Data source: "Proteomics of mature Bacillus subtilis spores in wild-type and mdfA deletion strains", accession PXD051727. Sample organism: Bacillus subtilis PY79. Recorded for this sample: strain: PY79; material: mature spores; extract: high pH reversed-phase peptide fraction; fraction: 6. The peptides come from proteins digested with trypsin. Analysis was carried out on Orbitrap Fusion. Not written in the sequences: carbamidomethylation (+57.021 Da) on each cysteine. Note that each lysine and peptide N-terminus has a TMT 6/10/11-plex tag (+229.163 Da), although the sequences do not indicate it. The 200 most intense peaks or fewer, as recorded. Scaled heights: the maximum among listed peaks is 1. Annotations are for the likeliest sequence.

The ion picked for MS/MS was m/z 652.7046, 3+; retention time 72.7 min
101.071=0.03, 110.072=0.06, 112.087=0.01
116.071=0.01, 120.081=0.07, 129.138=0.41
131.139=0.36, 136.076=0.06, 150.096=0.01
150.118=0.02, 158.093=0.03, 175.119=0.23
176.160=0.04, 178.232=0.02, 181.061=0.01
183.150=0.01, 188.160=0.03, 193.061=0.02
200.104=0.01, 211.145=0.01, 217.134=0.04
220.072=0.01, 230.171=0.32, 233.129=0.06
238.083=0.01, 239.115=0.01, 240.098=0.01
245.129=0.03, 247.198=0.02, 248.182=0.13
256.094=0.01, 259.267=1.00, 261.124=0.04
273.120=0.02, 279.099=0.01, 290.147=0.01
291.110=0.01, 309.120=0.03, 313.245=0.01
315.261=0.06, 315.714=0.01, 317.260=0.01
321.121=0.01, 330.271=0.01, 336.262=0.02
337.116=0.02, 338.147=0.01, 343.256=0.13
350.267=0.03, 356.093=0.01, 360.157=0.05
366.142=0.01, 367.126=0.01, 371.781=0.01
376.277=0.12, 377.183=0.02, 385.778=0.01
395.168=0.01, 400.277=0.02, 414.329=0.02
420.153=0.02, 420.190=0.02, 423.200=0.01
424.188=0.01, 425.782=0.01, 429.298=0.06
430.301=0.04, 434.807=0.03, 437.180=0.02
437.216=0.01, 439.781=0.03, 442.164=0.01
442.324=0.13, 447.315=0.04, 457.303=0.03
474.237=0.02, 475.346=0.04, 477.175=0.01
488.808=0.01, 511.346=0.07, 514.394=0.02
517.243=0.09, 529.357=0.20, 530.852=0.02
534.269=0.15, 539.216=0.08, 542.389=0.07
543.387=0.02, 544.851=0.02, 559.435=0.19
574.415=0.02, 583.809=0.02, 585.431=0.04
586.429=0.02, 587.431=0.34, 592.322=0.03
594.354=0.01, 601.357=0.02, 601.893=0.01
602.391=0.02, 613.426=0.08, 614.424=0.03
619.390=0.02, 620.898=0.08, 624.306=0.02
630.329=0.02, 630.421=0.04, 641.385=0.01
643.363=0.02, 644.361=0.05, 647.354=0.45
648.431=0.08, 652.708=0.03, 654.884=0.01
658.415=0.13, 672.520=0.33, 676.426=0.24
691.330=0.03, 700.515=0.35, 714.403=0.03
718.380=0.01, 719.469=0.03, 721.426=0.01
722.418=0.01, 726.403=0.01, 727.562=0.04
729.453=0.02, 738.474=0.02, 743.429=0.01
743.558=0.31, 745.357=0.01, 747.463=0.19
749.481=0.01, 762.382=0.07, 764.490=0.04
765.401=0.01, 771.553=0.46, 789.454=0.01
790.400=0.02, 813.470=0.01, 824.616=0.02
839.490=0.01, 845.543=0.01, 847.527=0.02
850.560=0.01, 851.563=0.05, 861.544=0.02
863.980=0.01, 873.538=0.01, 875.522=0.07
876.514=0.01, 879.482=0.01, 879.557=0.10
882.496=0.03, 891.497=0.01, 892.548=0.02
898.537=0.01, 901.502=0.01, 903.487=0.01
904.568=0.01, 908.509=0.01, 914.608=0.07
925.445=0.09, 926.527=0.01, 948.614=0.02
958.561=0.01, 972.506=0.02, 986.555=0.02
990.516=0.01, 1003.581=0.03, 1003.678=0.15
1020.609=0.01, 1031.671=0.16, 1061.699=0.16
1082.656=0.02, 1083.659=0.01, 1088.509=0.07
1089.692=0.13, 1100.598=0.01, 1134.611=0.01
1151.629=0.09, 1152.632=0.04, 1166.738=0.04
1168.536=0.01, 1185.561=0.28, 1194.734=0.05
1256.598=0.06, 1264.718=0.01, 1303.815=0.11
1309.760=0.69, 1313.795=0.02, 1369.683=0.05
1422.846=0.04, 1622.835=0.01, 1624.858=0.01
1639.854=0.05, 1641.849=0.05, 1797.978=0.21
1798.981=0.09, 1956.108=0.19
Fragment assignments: 175.12: y1; 290.15: y2; 437.22: y3; 534.27: y4; 647.35: y5; 762.38: y6; 925.45: y7; 1088.51: y8; 1185.56: y9; 1256.60: y10; 1369.68: y11; 587.43: b1; 700.52: b2; 771.55: b3; 434.81: b4^2; 1031.67: b5; 1194.73: b6; 1309.76: b7; 1422.85: b8; 891.50: b11^2; 158.09: y1-NH3; 273.12: y2-NH3; 420.19: y3-NH3; 517.24: y4-NH3; 630.33: y5-NH3; 745.36: y6-NH3; 1168.54: y9-NH3; 882.50: b11-H2O^2; 559.44: a1; 672.52: a2; 743.56: a3; 1003.68: a5; 1166.74: a6; 652.71: p^3; 1956.11: p; 183.15: internal LP-CO; 211.15: internal LP; 217.13: internal PF-CO; 233.13: internal PY-CO; 245.13: internal PF; 261.12: internal PY; 279.10: internal YD; 360.16: internal PFD; 424.19: internal PYY; 442.16: internal YYD; 539.22: internal PYYD; 112.09: imm. R-NH3; 120.08: imm. F; 136.08: imm. Y; 230.17: whole tag; 129.14: reporter ion; 131.14: reporter ion
Potential peptides:
- KLAPYYDLPFDR [99%]
Mods: only the fixed ones; Chemical formula: C88[13C]8H144N18[15N]2O23; Explained intensity: 52%; Cleavages seen: 11 of 11; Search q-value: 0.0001; From protein: Probable glycine dehydrogenase (decarboxylating) subunit 2 (gcvPB, P54377); Species: Bacillus subtilis; Measured neutral mass: 1955.092 Da; Order not shown by the fragments: none